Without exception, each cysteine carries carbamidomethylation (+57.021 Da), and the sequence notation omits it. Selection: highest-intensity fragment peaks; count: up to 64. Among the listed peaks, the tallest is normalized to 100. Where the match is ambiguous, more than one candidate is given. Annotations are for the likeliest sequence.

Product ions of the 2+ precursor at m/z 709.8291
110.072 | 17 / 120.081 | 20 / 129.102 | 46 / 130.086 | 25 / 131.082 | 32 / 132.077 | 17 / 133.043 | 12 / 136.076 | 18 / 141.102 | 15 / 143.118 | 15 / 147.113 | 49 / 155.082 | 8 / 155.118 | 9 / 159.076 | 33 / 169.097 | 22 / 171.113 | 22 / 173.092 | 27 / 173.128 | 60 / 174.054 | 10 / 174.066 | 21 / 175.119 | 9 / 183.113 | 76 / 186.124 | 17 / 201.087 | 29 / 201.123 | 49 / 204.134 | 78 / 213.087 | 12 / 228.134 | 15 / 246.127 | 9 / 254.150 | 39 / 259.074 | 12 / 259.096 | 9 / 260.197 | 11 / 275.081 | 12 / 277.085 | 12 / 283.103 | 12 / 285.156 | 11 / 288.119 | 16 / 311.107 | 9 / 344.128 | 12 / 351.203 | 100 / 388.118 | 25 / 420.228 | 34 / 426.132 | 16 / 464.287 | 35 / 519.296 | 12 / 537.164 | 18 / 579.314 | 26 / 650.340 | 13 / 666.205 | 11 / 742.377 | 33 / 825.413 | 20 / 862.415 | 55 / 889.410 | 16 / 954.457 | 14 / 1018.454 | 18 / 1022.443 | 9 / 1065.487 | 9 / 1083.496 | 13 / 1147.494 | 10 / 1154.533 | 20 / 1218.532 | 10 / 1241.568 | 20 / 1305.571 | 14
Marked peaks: 147.113 is y1, 204.134 is y2, 351.203 is y3, 464.287 is y4, 579.314 is y5, 742.377 is y6, 889.410 is y7, 1018.454 is y8, 1147.494 is y9, 1218.532 is y10, 1305.571 is y11, 201.123 is b2, 129.102 is y1-18, 130.086 is y1-17, 186.124 is y2-18, 825.413 is y7-64, 954.457 is y8-64, 1083.496 is y9-64, 1154.533 is y10-64, 1241.568 is y11-64, 183.113 is b2-18, 254.150 is b3-18, 173.128 is a2, 131.082 is int. SA-28, 159.076 is int. SA, 173.092 is int. AE-28, 201.087 is int. AE, 259.074 is int. EM[Oxidation]-18, 277.085 is int. EM[Oxidation], 288.119 is int. SAE, 311.107 is int. M[Oxidation]Y, 426.132 is int. M[Oxidation]YD, 120.081 is immonium F, 136.076 is immonium Y
First choice: ISAEEM[Oxidation]YDIFGK 99%
Modifications: oxidation on M6; Elemental formula: C63H95N13O22S; Theoretical neutral mass: 1417.6435 Da; Precursor mass error: +0.1 ppm; Bonds covered: 11 of 11; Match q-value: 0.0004; Precursor neutral mass: 1417.644 Da

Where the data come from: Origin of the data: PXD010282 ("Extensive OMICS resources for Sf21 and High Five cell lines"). The study covers Spodoptera frugiperda and Trichoplusia ni. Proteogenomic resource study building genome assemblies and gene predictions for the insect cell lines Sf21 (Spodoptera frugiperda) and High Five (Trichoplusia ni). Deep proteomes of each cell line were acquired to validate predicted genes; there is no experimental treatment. Recorded for this sample: strain: Sf21; material: cells; extract: tryptic peptides, high pH reversed-phase prefractionated; method: MaxQuant Andromeda peak list, HCD FTMS. The proteins had been digested by trypsin. Fragment m/z values are singly charged equivalents where a charge could be assigned, and as recorded otherwise.